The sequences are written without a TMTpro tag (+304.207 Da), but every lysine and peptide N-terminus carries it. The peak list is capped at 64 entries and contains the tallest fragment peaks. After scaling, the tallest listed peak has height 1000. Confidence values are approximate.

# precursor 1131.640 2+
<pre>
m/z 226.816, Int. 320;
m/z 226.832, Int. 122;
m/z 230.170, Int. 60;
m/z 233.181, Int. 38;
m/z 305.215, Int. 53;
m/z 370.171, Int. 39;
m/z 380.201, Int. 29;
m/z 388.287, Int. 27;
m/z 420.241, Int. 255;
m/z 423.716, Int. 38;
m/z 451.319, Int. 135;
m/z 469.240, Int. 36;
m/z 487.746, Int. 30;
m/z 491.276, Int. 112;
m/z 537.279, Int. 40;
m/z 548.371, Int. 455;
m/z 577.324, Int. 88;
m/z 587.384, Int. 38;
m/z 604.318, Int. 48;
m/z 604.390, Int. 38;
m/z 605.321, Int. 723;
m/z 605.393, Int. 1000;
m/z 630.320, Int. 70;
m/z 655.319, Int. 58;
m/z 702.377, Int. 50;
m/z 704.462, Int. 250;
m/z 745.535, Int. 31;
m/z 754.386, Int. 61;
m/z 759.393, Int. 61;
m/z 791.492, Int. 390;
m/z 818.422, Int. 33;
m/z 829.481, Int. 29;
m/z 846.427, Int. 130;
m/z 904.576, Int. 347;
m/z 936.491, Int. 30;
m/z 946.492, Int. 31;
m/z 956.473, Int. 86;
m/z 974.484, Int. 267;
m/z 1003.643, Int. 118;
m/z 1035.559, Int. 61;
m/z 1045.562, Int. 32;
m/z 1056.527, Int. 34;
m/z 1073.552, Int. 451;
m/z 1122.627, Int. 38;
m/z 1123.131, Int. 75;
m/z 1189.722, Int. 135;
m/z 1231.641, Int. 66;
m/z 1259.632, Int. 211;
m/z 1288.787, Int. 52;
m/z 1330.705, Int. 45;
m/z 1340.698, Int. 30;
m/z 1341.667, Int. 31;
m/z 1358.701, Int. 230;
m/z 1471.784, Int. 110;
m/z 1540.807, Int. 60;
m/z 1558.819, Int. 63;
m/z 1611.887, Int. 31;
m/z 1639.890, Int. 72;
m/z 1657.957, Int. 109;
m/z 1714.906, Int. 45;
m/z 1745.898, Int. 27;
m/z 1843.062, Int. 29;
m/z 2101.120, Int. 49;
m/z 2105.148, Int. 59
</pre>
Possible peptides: {"DANPGSQVWVLSVGPK": 0.99}
Modifications: only the fixed ones
Explained intensity: 83%
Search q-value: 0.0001
From protein: Electron transfer flavoprotein subunit beta (etfB, Q6MRQ2)
Species: Bdellovibrio bacteriovorus
Neutral mass: 2261.265 Da
Identified fragments:
m/z 305.215: tag ion
m/z 370.171: int PGSQ
m/z 420.241: b1
m/z 451.319: y1
m/z 469.240: int PGSQV
m/z 491.276: b2
m/z 548.371: y2
m/z 577.324: a3
m/z 587.384: y3-H2O
m/z 605.321: b3
m/z 605.393: y3
m/z 655.319: int PGSQVW
m/z 702.377: b4
m/z 704.462: y4
m/z 759.393: b5
m/z 791.492: y5
m/z 829.481: y13^2
m/z 846.427: b6
m/z 904.576: y6
m/z 946.492: a7
m/z 956.473: b7-H2O
m/z 974.484: b7
m/z 1003.643: y7
m/z 1045.562: a8
m/z 1056.527: b8-NH3
m/z 1073.552: b8
m/z 1122.627: prec-H2O^2
m/z 1123.131: prec-NH3^2
m/z 1189.722: y8
m/z 1231.641: a9
m/z 1259.632: b9
m/z 1288.787: y9
m/z 1330.705: a10
m/z 1340.698: b10-H2O
m/z 1341.667: b10-NH3
m/z 1358.701: b10
m/z 1471.784: b11
m/z 1540.807: b12-H2O
m/z 1558.819: b12
m/z 1657.957: y13
m/z 1714.906: b14

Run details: Species sampled: Bdellovibrio bacteriovorus HD100. The digesting enzyme was trypsin. The experiment used Orbitrap Fusion Lumos as its mass spectrometer.